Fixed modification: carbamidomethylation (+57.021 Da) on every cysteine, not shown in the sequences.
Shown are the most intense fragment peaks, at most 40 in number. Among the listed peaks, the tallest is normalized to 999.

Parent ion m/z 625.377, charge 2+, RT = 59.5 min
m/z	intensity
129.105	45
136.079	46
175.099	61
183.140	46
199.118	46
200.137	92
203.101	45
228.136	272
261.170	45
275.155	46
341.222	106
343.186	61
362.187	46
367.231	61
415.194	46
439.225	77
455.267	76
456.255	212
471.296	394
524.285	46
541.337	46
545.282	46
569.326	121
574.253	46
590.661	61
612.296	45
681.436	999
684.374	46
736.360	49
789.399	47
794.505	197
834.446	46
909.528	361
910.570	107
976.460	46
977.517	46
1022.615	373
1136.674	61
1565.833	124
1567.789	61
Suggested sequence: INIDIPLPLGGK, very strong, 99%
Molecular formula: C58H100N14O16 | Monoisotopic mass: 1248.7442 Da | Intensity explained: 66% | Backbone bonds with an ion: 6 of 11 | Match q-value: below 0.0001 | Residues the ladder does not order: P6-L7, P8-K12
Assignments: y7+ = 681.436; y5+ = 471.296; y10+ = 1022.615; y9+ = 909.528; b2+ = 228.136; y8+ = 794.505; b5+ = 569.326; b3+ = 341.222; a2+ = 200.137; b4-NH3+ = 439.225; y9++ = 455.267; y11+ = 1136.674; a5+ = 541.337

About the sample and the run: Enzymatic digestion was performed using trypsin.